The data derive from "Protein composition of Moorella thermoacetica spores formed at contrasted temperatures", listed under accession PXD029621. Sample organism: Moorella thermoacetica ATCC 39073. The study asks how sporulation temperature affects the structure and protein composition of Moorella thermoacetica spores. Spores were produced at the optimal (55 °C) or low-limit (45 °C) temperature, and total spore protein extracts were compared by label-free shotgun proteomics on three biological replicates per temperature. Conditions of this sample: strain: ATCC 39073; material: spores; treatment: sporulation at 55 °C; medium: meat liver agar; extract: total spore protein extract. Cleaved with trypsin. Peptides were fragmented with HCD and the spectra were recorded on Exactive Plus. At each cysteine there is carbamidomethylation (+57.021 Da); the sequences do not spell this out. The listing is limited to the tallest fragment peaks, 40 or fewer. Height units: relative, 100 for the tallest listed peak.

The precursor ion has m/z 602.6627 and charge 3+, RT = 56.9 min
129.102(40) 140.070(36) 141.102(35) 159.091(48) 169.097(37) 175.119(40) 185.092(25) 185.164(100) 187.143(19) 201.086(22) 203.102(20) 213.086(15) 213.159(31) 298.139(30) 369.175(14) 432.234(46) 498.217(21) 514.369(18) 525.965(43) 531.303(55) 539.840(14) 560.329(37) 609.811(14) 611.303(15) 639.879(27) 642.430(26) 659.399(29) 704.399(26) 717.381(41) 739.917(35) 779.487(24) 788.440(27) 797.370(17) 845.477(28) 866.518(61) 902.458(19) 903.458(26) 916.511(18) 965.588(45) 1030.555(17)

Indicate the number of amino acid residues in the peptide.
The peptide has 16 residues.

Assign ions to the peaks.
- y1+, 175.119
- y4+, 514.369
- y5+, 642.430
- y6+, 779.487
- y7+, 866.518
- y8+, 965.588
- y9++, 539.840
- y11++, 639.879
- y12++, 704.399
- y13++, 739.917
- y14++, 788.440
- y14+++, 525.965
- b2-H2O+, 213.086
- a2+, 203.102
- internal PAE, 298.139
- internal PAEA, 369.175
- internal PAEAE, 498.217
- internal PAEAEI, 611.303

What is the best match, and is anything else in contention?
ETPAEAEIVSHQLLLR (confident, 99%)